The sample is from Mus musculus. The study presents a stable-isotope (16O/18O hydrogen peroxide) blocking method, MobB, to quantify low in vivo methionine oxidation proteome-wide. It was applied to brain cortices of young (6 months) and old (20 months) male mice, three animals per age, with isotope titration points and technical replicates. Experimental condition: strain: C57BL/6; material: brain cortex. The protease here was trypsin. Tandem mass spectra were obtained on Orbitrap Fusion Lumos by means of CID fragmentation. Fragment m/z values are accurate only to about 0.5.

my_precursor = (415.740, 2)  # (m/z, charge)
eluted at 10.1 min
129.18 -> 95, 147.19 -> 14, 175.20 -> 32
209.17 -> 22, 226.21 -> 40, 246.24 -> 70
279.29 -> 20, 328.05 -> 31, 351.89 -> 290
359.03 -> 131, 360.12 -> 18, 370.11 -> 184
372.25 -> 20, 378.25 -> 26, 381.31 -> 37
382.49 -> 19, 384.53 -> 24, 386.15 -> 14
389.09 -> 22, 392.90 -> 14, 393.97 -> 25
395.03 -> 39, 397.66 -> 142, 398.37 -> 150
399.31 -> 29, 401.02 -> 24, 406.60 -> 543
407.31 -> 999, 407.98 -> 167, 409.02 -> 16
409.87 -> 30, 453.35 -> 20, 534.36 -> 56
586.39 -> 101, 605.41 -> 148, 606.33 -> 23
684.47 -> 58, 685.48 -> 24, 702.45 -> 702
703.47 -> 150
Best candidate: KPAGVSGSK, probability 0.99
PTMs: none
Share of listed intensity explained: 47%
Backbone bonds with an ion: 5 of 8
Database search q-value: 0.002
Protein match: Testis-expressed protein 2 (Tex2, Q6ZPJ0)
Taxon: Mus musculus
Neutral mass: 829.465 Da
Residues the ladder does not order: G4-V5, S6-S8
Peak annotations: 129.18 y1-H2O | 147.19 y1 | 209.17 b2-NH3 | 226.21 b2 | 279.29 b3-H2O | 351.89 y8++ | 378.25 y4 | 406.60 p-H2O++ | 453.35 b5 | 534.36 y6 | 605.41 y7 | 606.33 y7 13C | 702.45 y8 | 703.47 y8 13C